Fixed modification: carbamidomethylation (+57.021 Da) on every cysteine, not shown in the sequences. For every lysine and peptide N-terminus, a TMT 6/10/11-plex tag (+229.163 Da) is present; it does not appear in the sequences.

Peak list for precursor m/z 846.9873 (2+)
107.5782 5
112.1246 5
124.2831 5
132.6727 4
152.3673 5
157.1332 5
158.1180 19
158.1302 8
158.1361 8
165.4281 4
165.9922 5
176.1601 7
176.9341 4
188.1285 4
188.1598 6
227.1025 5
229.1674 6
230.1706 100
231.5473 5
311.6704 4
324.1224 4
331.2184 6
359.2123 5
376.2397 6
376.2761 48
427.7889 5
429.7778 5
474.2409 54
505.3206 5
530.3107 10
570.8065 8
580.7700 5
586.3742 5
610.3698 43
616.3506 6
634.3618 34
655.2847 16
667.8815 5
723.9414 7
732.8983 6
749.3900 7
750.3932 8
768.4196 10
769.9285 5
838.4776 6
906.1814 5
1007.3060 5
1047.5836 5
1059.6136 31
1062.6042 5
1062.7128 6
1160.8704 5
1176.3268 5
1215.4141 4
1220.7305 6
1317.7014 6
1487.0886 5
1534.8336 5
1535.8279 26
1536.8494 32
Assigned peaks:
376.28: y1
505.32: y2
634.36: y3
749.39: y4
610.37: y6²⁺
667.88: y7²⁺
359.21: b1
474.24: b2
1059.61: b5
530.31: b5²⁺
1317.70: b7
616.35: y3-H2O
331.22: a1
838.48: precursor-NH3²⁺
586.37: internal-DIK
230.17: whole tag
Proposed peptide: EDIKDEEK
Probability: 98%
PTMs: only the fixed ones | Calculated monoisotopic mass: 1691.9550 Da | Precursor mass error: +3.0 ppm | Bonds covered: 6 of 7 | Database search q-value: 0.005 | Observed mass: 1691.960 Da

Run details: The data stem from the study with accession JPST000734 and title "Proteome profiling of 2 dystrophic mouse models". The sample originates from Mus musculus. Sample details: strain: C57BL/6 background; material: tibialis anterior muscle; health: mixed: healthy and Duchenne muscular dystrophy models; time: 80 weeks of age; multiplexed genotypes: wild type, mdx, mdx52 (3 mice each); fraction: IEF fraction 31. The protein sample was treated with trypsin for digestion. Data were collected with HCD fragmentation on Q Exactive.